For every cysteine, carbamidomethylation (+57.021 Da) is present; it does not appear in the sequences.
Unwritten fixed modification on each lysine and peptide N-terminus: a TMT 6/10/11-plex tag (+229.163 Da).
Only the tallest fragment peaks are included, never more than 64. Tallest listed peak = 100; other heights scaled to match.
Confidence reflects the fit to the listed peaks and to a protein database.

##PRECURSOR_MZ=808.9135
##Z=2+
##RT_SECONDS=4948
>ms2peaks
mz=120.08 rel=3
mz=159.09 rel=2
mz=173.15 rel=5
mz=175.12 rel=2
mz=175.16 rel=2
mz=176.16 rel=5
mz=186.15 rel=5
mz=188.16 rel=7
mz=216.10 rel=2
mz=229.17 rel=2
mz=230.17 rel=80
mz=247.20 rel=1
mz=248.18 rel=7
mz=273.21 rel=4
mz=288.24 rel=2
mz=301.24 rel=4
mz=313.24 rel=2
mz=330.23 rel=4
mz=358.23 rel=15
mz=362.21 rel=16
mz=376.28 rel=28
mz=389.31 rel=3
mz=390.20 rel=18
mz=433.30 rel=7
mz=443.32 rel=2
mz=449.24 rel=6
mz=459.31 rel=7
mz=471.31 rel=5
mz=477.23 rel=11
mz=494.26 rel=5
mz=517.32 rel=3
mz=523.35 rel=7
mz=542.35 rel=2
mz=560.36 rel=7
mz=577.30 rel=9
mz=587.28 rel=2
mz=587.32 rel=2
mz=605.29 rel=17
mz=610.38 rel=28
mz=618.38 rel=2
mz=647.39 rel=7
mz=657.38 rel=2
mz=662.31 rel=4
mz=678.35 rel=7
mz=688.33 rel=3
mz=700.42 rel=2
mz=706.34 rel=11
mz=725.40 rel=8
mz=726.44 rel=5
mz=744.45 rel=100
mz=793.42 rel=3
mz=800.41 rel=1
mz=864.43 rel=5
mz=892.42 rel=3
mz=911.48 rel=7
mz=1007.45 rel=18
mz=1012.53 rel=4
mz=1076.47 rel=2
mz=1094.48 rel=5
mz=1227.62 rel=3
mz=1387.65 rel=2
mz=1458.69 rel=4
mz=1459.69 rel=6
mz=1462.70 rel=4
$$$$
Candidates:
1. CSQTWDSFK (confident)
Cleavages seen: 8 of 8
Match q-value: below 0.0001
Source protein: Contactin-associated protein-like 2 (Cntnap2, Q9CPW0)
Residues: 569-577
Fragment matches:
120.08,imm. F
159.09,imm. W
230.17,whole tag
362.21,a1
376.28,y1
390.20,b1
449.24,a2
477.23,b2
523.35,y2
577.30,a3
587.28,b3-H2O
605.29,b3
610.38,y3
678.35,a4
688.33,b4-H2O
706.34,b4
725.40,y4
800.41,p-NH3^2
864.43,a5
892.42,b5
911.48,y5
1007.45,b6
1012.53,y6
1076.47,b7-H2O
1094.48,b7
1227.62,y8

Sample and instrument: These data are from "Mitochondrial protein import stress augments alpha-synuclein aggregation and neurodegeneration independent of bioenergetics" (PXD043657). The sample was obtained from Mus musculus. Sample details: material: spinal cord, Triton X-100 insoluble fraction; extract: 0.5% Triton X-100 insoluble fraction. Enzyme used for proteolysis: trypsin. Measurements were performed with Orbitrap Fusion Lumos as the instrument.